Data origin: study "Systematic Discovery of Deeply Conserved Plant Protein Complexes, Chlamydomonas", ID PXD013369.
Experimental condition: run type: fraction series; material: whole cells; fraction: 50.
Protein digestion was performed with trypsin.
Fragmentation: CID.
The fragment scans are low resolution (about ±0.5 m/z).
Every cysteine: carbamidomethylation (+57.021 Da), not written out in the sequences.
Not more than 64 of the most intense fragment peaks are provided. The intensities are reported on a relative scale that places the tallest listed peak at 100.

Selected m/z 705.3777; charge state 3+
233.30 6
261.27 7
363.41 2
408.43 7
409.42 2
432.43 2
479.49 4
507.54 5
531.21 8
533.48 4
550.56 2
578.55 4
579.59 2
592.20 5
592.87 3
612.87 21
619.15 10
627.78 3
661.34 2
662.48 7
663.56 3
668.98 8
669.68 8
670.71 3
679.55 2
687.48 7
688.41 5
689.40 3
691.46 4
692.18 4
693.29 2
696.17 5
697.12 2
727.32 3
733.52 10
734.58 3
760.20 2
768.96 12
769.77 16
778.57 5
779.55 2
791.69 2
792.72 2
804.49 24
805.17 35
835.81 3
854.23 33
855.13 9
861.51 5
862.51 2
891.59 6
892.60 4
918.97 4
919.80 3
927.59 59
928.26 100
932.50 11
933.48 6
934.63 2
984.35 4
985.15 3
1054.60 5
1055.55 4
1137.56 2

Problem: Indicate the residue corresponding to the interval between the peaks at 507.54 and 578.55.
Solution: With a residue mass of 71.04, alanine (A) matches the gap of 71.01.

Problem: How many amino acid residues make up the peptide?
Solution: Number of residues: 19.

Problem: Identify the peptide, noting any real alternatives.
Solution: FLFVAEAIYKAQAETGEVK
Posterior probability: 99%

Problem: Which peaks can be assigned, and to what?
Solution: a2 233.30, b2 261.27, b3 408.43, b3 isotope 409.42, y4 432.43, b4 507.54, y10^2+ 531.21, y5 533.48, b5 578.55, b5 isotope 579.59, y17^3+ or b11-NH3^2+ 619.15, y6 662.48, y6 isotope 663.56, y12^2+ 668.98, b12^2+ 691.46, y7 733.52, y7 isotope 734.58, y14^2+ 768.96, b7 778.57, b7 isotope 779.55, b14^2+ 791.69, y15^2+ 804.49, y16^2+ 854.23, y8 861.51, y8 isotope 862.51, b8 891.59, b8 isotope 892.60, y17^2+ 927.59, y9 932.50, y9 isotope 933.48, b9 1054.60, b9 isotope 1055.55

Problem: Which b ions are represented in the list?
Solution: b2, b3, b4, b5, b7, b8, b9, b12 and b14.